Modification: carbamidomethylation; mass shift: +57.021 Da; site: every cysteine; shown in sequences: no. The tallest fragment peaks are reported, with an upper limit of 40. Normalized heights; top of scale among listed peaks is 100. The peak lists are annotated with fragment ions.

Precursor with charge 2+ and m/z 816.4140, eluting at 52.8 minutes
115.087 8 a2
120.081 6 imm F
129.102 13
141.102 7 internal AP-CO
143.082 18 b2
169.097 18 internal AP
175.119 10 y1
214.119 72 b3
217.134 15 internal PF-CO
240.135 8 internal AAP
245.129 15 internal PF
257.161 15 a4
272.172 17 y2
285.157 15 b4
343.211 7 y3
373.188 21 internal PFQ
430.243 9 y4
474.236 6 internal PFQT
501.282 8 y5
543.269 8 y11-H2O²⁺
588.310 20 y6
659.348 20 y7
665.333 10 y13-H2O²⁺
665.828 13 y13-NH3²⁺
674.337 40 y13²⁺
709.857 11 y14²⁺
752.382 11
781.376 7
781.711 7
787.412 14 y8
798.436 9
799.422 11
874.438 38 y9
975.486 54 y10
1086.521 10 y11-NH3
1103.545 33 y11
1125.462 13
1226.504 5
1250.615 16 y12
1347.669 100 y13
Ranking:
* AAAAPFQTSQASASAPR - 99%
Modified residues: none
Theoretical neutral mass: 1630.8063 Da
Intensity explained: 90%
Protein's organism: Homo sapiens
Neutral mass: 1630.813 Da

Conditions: The sample derives from Homo sapiens. The sample: material: anti-Flag immunoprecipitate from whole-cell lysate; extract: Flag affinity pull-down, SDS-PAGE gel bands. enzyme=trypsin. The fragmentation method was HCD, and the measurements were made on Q Exactive HF.